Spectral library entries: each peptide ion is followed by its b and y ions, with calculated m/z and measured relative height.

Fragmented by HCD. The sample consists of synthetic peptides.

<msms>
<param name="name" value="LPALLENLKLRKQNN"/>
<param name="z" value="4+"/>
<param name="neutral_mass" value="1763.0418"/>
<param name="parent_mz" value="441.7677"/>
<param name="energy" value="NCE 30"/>
<mzs>133.06 211.14 282.18 395.27 450.77 457.27 494.96 507.31 518.64 550.99 564.34 628.86 685.40 741.94 772.44 777.46</mzs>
<intensities>23 13 31 17 18 11 18 27 21 69 24 49 100 38 10 43</intensities>
<ion>"y1" "b2" "b3" "b4" "y7^2+" "y11^3+" "y12^3+" "y8^2+" "y13^3+" "y14^3+" "y9^2+" "y10^2+" "y11^2+" "y12^2+" "y6" "y13^2+"</ion>
</msms>

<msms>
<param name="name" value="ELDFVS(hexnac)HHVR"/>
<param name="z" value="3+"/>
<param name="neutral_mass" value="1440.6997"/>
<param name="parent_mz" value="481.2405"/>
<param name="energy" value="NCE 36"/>
<mzs>175.12 243.13 274.19 274.66 358.16 411.25 505.23 548.31 600.29 838.42 937.48</mzs>
<intensities>70 8 48 27 19 100 2 76 2 2 2</intensities>
<ion>"y1" "b2" "y2" "y4^2+" "b3" "y3" "b4" "y4" "y8^2+" "y5" "y6"</ion>
</msms>

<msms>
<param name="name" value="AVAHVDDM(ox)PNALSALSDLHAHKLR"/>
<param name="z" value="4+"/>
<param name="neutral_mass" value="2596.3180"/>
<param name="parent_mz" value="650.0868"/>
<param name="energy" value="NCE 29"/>
<mzs>171.11 175.12 242.15 288.20 354.67 379.21 381.23 416.30 428.19 437.77 478.28 495.29 533.73 538.80 553.36 569.25 581.66 593.30 595.34 624.39 630.86 674.38 708.33 730.92 761.45 766.44 823.46 855.37 871.99 874.54 989.56 1066.46 1076.60 1137.50 1189.68 1260.72</mzs>
<intensities>6 14 2 4 3 7 5 6 7 14 7 4 19 16 11 34 11 3 22 16 31 100 20 33 11 19 5 44 6 6 4 2 7 5 2 2</intensities>
<ion>"b2" "y1" "b3" "y2" "b7^2+" "b4" "y6^2+" "y3" "b8^2+" "y7^2+" "b5" "y8^2+" "b10^2+" "y9^2+" "y4" "b11^2+" "y16^3+" "b6" "y10^2+" "y5" "y11^2+" "y12^2+" "b7" "y13^2+" "y6" "y14^2+" "y15^2+" "b8" "y16^2+" "y7" "y8" "b10" "y9" "b11" "y10" "y11"</ion>
</msms>

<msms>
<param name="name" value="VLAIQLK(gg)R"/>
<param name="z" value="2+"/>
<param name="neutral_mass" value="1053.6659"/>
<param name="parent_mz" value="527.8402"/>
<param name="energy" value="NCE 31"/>
<mzs>175.12 213.16 284.20 329.70 386.25 397.28 417.26 421.76 478.31 530.34 658.40 771.48 842.52 955.60</mzs>
<intensities>8 44 28 2 7 2 8 4 5 20 60 36 100 10</intensities>
<ion>"y1" "b2" "b3" "y4^2+" "y5^2+" "b4" "y2" "y6^2+" "y7^2+" "y3" "y4" "y5" "y6" "y7"</ion>
</msms>

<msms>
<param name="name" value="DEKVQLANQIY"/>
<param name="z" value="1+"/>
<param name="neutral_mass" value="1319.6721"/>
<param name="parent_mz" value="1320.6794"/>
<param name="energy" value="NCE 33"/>
<mzs>182.08 245.08 373.17 423.22 472.24 537.27 600.30 713.38 721.39 784.42 849.45 898.46 1026.52 1076.61 1139.61 1205.65</mzs>
<intensities>4 11 41 5 100 15 90 85 6 76 8 37 40 6 27 3</intensities>
<ion>"y1" "b2" "b3" "y3" "b4" "y4" "b5" "b6" "y6" "b7" "y7" "b8" "b9" "y9" "b10" "y10"</ion>
</msms>

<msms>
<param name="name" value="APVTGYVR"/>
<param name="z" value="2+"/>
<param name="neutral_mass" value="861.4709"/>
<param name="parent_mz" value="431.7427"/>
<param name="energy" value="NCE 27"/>
<mzs>169.10 175.12 268.17 369.21 396.22 437.25 494.27 595.32 694.39 791.44</mzs>
<intensities>32 5 8 4 71 3 28 100 60 8</intensities>
<ion>"b2" "y1" "b3" "b4" "y7^2+" "y3" "y4" "y5" "y6" "y7"</ion>
</msms>

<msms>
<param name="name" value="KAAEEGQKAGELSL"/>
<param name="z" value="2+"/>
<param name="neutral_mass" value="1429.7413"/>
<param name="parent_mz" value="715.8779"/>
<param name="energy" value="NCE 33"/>
<mzs>132.10 200.14 219.13 271.18 332.22 400.22 421.72 457.24 485.75 518.28 529.26 550.27 606.81 650.33 714.34 717.41 842.44 845.47 902.49 913.47 970.50 1031.54 1099.54 1160.58 1212.62 1231.62 1302.65</mzs>
<intensities>23 43 100 30 15 40 5 12 10 3 47 53 47 38 93 38 40 5 33 18 10 20 28 12 12 25 20</intensities>
<ion>"y1" "b2" "y2" "b3" "y3" "b4" "b8^2+" "b9^2+" "b10^2+" "y5" "b5" "b11^2+" "b12^2+" "b13^2+" "b7" "y7" "b8" "y8" "y9" "b9" "b10" "y10" "b11" "y11" "b12" "y12" "y13"</ion>
</msms>

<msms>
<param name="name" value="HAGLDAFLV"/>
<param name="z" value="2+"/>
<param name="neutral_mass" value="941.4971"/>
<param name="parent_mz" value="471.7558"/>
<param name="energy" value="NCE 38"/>
<mzs>118.09 209.10 231.17 266.12 379.21 494.24 565.27 712.34 825.43</mzs>
<intensities>35 49 23 13 17 51 100 44 2</intensities>
<ion>"y1" "b2" "y2" "b3" "b4" "b5" "b6" "b7" "b8"</ion>
</msms>

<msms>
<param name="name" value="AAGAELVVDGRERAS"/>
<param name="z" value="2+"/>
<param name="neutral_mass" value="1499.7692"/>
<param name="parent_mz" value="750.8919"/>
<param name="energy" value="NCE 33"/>
<mzs>106.05 143.08 200.10 271.14 333.19 395.69 400.18 445.23 462.23 494.76 513.27 551.30 612.34 615.83 651.34 662.85 675.35 679.85 698.37 711.40 715.37 790.38 826.43 889.45 988.52 1039.55 1101.60 1168.60</mzs>
<intensities>1 10 35 20 20 3 34 4 11 7 38 46 24 6 9 45 100 28 16 8 11 8 15 9 6 3 3 8</intensities>
<ion>"y1" "b2" "b3" "b4" "y3" "y7^2+" "b5" "y8^2+" "y4" "y9^2+" "b6" "y10^2+" "b7" "y11^2+" "y12^2+" "b13^2+" "y6" "y13^2+" "b14^2+" "b8" "y14^2+" "y7" "b9" "y8" "y9" "b11" "y10" "b12"</ion>
</msms>

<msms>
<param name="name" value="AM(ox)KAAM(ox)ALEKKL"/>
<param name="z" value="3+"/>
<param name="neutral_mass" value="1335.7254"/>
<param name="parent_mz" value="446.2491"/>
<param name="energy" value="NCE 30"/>
<mzs>132.10 219.08 260.20 315.71 318.65 347.17 351.23 354.16 388.29 418.21 424.75 460.27 489.25 495.79 517.33 559.83 603.32 630.42 633.35 636.28 701.46 707.32 820.41 990.57</mzs>
<intensities>39 27 48 12 11 6 5 12 27 14 11 8 23 36 41 100 9 23 18 8 24 17 5 6</intensities>
<ion>"y1" "b2" "y2" "y5^2+" "b6^2+" "b3" "y6^2+" "b7^2+" "y3" "b4" "y7^2+" "y8^2+" "b5" "y9^2+" "y4" "y10^2+" "b11^2+" "y5" "y11^2+" "b6" "y6" "b7" "b8" "y9"</ion>
</msms>

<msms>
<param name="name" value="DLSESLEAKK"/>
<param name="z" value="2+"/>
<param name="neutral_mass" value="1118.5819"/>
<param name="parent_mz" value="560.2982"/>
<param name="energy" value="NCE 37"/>
<mzs>147.11 229.12 275.21 316.15 338.21 346.24 445.19 446.24 475.29 502.78 532.22 588.37 645.31 675.40 804.45 891.48 973.48</mzs>
<intensities>30 71 37 13 2 47 3 14 25 3 1 19 1 70 28 100 1</intensities>
<ion>"y1" "b2" "y2" "b3" "y6^2+" "y3" "b4" "y8^2+" "y4" "y9^2+" "b5" "y5" "b6" "y6" "y7" "y8" "b9"</ion>
</msms>

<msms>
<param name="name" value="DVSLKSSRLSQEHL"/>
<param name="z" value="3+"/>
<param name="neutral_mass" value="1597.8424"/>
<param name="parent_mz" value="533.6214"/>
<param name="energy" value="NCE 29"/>
<mzs>132.10 215.10 269.16 302.13 398.20 437.24 485.26 528.78 592.82 601.33 649.36 665.85 692.88 726.38 734.38 1056.54</mzs>
<intensities>7 22 12 11 3 3 2 26 41 2 20 20 100 2 12 2</intensities>
<ion>"y1" "b2" "y2" "b3" "y3" "b8^2+" "y8^2+" "y9^2+" "y10^2+" "b11^2+" "y11^2+" "b12^2+" "y12^2+" "y6" "b13^2+" "y9"</ion>
</msms>

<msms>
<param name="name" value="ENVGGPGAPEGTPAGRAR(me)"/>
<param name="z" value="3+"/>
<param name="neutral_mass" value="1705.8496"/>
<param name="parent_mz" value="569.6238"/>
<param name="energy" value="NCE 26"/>
<mzs>244.09 343.16 400.23 457.20 513.28 548.80 577.31 625.83 654.34 682.86 732.39</mzs>
<intensities>18 4 2 1 39 5 8 55 35 100 22</intensities>
<ion>"b2" "b3" "y8^2+" "b5" "y10^2+" "y11^2+" "y12^2+" "y13^2+" "y14^2+" "y15^2+" "y16^2+"</ion>
</msms>